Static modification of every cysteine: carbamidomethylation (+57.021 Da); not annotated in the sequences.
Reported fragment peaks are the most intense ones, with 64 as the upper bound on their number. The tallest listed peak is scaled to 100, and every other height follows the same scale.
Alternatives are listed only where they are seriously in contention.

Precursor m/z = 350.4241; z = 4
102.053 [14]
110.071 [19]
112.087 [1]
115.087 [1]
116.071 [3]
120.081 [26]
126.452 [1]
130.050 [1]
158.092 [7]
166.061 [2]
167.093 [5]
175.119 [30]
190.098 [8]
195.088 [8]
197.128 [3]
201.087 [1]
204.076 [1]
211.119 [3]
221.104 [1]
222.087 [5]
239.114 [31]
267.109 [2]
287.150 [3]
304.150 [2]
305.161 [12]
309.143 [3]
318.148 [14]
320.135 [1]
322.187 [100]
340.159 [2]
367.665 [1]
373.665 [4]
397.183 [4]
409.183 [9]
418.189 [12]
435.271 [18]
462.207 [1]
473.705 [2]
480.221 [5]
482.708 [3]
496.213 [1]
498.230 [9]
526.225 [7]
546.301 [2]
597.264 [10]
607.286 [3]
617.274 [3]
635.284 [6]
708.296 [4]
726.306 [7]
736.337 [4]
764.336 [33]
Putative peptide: THTSAHEAELFR (0.99)
Modifications: none
Monoisotopic mass: 1397.6688 Da
Mass error: -1.1 ppm
Protein match: Phenylalanine--tRNA ligase, mitochondrial (SMACR_06211, A0A8S8ZTT1)
Location: 183-194
Species: Sordaria macrospora
Stretches of unproven order: T1-H2, S4-A5
Fragment matches: 175.12 y1 +R, 322.19 y2 +F, 435.27 y3 +L, 239.11 b2 +TH, 340.16 b3 +T, 498.23 b5 +SA, 635.28 b6 +H, 318.15 b6++, 764.34 b7 +E, 418.19 b8++ +A, 482.71 b9++ +E, 158.09 y1-NH3, 305.16 y2-NH3, 546.30 y4-H2O, 221.10 b2-H2O, 409.18 b4-H2O, 480.22 b5-H2O, 617.27 b6-H2O, 309.14 b6-H2O++, 373.67 b7-H2O++, 473.71 b9-H2O++, 211.12 a2, 736.34 a7, 201.09 internal EA, 267.11 internal HE, 397.18 internal HTSA, 110.07 Imm-H, 112.09 Imm-R-NH3, 120.08 Imm-F

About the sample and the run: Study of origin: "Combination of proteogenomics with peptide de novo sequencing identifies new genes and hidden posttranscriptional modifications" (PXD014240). The sample originates from Sordaria macrospora. Experimental condition: strain: R19027 (wild type); genotype: wild type; genome: PRJNA391581; material: mycelium; time: 7 days; medium: BMM liquid medium; method: trypsin digestion, pH 8. The protease here was trypsin.